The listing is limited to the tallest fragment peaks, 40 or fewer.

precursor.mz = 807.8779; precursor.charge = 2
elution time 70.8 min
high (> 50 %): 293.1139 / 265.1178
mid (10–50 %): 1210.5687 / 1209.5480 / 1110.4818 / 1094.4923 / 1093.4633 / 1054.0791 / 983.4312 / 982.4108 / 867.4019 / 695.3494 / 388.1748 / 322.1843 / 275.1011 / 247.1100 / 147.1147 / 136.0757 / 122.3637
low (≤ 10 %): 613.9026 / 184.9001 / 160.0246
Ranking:
  EYIVQDGDIMEFR (prob. 99%)
PTMs: none
Elemental formula: C71H107N17O24S
Precursor error: +1.0 ppm
Bonds covered: 7 of 12
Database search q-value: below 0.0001
From protein: Ribosome-binding ATPase YchF (ychF, A0A0H2ZP25)
Location: 356-368
Order not fixed by the main ion series: E1-Y2, G7-D8, I9-E11, F12-R13
Interpreted peaks: 265.1178 = a2, 293.1139 = b2, 1209.5480 = y10, 695.3494 = y5, 867.4019 = y7, 322.1843 = y2, 1110.4818 = y9, 982.4108 = y8, 1093.4633 = y9-NH3, 136.0757 = immonium Y, 275.1011 = b2-H2O

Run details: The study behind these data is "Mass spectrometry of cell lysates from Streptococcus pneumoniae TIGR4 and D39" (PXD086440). The study covers Streptococcus pneumoniae TIGR4 and Streptococcus pneumoniae D39. Sample details: strain: D39; genotype: wild type; material: cell lysate; extract: size-exclusion fractions 4-5, >10 kDa, SDS-PAGE band. enzyme=trypsin. Spectra from Q Exactive HF.